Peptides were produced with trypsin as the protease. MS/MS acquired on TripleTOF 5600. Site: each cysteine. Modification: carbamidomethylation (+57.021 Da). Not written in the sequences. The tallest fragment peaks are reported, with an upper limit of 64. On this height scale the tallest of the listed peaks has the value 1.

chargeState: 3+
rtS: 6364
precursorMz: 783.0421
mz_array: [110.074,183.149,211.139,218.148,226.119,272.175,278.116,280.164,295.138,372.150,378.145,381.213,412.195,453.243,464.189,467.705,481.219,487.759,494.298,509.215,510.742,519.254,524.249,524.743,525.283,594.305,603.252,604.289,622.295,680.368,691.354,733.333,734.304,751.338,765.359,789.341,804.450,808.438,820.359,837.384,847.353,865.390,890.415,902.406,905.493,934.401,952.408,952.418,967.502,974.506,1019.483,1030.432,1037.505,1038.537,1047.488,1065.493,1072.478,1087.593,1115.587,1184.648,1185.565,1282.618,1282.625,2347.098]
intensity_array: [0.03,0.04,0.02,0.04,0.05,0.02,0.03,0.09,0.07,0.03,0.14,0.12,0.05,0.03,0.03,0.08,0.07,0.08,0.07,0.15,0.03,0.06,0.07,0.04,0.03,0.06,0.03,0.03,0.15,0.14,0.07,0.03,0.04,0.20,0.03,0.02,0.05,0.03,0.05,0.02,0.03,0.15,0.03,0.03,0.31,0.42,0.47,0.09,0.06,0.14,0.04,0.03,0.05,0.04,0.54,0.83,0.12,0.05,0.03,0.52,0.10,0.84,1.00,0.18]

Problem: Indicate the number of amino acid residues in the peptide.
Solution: The peptide has 19 residues.

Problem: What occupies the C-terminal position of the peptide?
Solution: K = lysine.

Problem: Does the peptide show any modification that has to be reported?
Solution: Yes. Mods: phosphorylation on S12.

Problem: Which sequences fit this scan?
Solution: {"DQQHLENSIPLS[Phospho]PQWLYAK": "firm"}

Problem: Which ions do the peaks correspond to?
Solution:
mz,ion
110.074,immonium H
218.148,y2
226.119,int(PQ)
372.150,b3
378.145,int(PLS[Phospho])
381.213,y3
412.195,int(PQW)
453.243,y7^2
467.705,b8-H2O^2
487.759,y8-H3PO4^2
494.298,y4
509.215,b4
524.249,b9-H2O^2
524.743,b9-NH3^2
525.283,int(PQWL)
603.252,int(PLS[Phospho]PQ)
604.289,b5-H2O
622.295,b5
680.368,y5
733.333,b6-H2O
734.304,b6-NH3
751.338,b6
808.438,y6
837.384,a7
847.353,b7-H2O
865.390,b7
905.493,y7
934.401,b8-H2O
952.408,b8
974.506,y8-H3PO4
1037.505,a9
1047.488,b9-H2O
1065.493,b9
1072.478,y8
1087.593,y9-H3PO4
1184.648,y10-H3PO4
1185.565,y9
1282.625,y10
2347.098,parent

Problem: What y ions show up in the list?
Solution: y2, y3, y4, y5, y6, y7, y8, y9 and y10.

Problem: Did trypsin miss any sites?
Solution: None were missed.